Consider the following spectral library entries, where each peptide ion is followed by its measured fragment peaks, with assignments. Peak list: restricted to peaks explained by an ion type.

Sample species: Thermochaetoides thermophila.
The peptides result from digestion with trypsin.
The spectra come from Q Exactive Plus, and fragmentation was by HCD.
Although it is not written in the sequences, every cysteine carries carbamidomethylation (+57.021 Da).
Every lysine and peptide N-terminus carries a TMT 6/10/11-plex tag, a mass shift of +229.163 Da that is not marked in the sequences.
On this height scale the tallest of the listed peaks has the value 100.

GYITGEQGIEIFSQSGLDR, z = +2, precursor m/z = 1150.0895
1321.683; 12 "y12"
1277.650; 23 "b10"
1141.581; 15 "prec-NH3++"
1035.530; 29 "b8"
1022.516; 19 "y9"
979.507; 24 "b7 iso1"
978.511; 20 "b7"
850.446; 28 "b6"
822.451; 13 "a6"
721.406; 18 "b5"
664.384; 36 "b4"
563.337; 52 "b3"
547.280; 17 "y5"
535.343; 17 "a3"
460.247; 16 "y4"
450.254; 100 "b2"
422.259; 34 "a2"
287.191; 50 "b1"
273.118; 18 "y2-NH3"
259.196; 12 "a1"
230.169; 90 "cleaved tag"
175.118; 75 "y1"
Match probability: 0.99

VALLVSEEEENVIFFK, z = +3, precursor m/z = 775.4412
1442.755; 14 "b11"
1329.717; 10 "b10 iso1"
1328.712; 9 "b10"
1199.669; 17 "b9"
1070.624; 42 "b8"
996.604; 9 "y6"
941.584; 29 "b7"
923.574; 13 "b7-H2O"
882.562; 7 "y5"
812.543; 22 "b6"
794.533; 11 "b6-H2O"
783.495; 100 "y4"
766.462; 13 "y4-NH3"
725.511; 79 "b5"
670.411; 100 "y3"
626.443; 51 "b4"
523.342; 51 "y2"
513.357; 19 "b3"
475.166; 6 "int. SEEE"
400.275; 7 "b2"
388.133; 7 "int. EEE"
376.275; 57 "y1"
373.134; 6 "int. EEN"
370.124; 7 "int. EEE-H2O"
259.091; 22 "int. EE"
241.081; 16 "int. EE-H2O"
230.170; 31 "cleaved tag"
217.081; 8 "int. SE"
120.080; 15 "F immonium"
102.054; 13 "E immonium"
Match probability: 0.99